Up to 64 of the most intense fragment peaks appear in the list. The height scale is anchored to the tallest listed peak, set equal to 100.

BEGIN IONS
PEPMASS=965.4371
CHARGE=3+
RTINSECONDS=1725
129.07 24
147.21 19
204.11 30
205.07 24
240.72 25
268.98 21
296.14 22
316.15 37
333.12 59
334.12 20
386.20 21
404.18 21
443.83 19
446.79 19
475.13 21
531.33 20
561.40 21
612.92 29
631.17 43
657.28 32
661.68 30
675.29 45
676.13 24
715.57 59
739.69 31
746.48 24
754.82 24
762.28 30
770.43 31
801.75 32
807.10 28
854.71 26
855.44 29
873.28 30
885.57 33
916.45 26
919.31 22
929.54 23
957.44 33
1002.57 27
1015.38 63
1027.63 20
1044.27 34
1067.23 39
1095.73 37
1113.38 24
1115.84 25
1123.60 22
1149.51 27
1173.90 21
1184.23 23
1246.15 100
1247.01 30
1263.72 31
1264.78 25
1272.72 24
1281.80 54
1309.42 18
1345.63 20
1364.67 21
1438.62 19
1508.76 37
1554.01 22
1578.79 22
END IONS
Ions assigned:
147.21: y1 +K
675.29: y6
1002.57: y9 +PDD
1149.51: y10 +F
1508.76: y13 +PFD
754.82: y13(2+)
1067.23: y19(2+)
1123.60: y20(2+) +I
1173.90: y21(2+) +T
1246.15: y23(2+) +GS
1281.80: y24(2+) +A
1345.63: y25(2+) +Q
916.45: y26(3+) +G
333.12: b3 +M[+15.9949]GQ
404.18: b4 +A
762.28: b8
873.28: b17(2+)
129.07: y1-H2O
1272.72: y24-H2O(2+)
386.20: b4-H2O
631.17: b7-H2O
807.10: b16-H2O(2+)
854.71: y15(2+) or y24(3+)
676.13: y6 13C
First choice: M[+15.9949]GQAGSTISNSHAQPFDFPDDSQNAKK
How sure: very strong
Chemical formula: C121H184N36O45S
Intensity explained: 42%
Bond coverage: 12 of 26
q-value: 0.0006
Protein: Gap junction alpha-1 protein (Gja1, P23242)
Position in protein: 320-346
Neutral mass: 2893.289 Da
Order taken from the database: G5-S6, S9-Q14, P15-D17, P19-D21, S22-K26

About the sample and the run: The material is from Mus musculus. Conditions of this sample: strain: Swiss; material: brain synaptic membrane fraction; time: postnatal day 15; extract: co-immunoprecipitation, on-bead tryptic digest. Digested with trypsin. Acquisition: HCD on Orbitrap Fusion. Fragments were measured at unit resolution, so match them within 0.5 m/z.